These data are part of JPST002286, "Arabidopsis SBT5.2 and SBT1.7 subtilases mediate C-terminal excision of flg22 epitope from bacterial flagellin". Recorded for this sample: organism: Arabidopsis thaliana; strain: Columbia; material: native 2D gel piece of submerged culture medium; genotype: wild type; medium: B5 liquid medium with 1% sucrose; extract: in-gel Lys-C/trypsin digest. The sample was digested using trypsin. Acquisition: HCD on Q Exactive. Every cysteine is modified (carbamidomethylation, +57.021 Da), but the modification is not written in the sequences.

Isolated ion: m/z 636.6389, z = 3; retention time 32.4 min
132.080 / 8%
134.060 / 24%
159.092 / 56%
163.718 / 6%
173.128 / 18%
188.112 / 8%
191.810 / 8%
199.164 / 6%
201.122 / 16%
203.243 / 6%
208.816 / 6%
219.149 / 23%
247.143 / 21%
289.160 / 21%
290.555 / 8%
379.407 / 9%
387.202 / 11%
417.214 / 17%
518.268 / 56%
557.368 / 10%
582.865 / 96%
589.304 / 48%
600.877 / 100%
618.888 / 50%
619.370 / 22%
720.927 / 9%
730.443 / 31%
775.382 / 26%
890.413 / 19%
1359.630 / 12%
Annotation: y3 at 289.160, y4 at 417.214, y5 at 518.268, y6 at 589.304, y7 at 775.382, y8 at 890.413, b2 at 247.143, b4-H2O at 387.202, a2 at 219.149, imm. W at 159.092
Proposed peptide: VFASLWNAEDWATQGGR (highly likely, 90%)
Mods: none | Chemical formula: C86H122N24O26 | Matched intensity: 39% | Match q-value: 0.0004 | Observed mass: 1906.895 Da | Order not shown by the fragments: V1-F2, A3-E9, G15-R17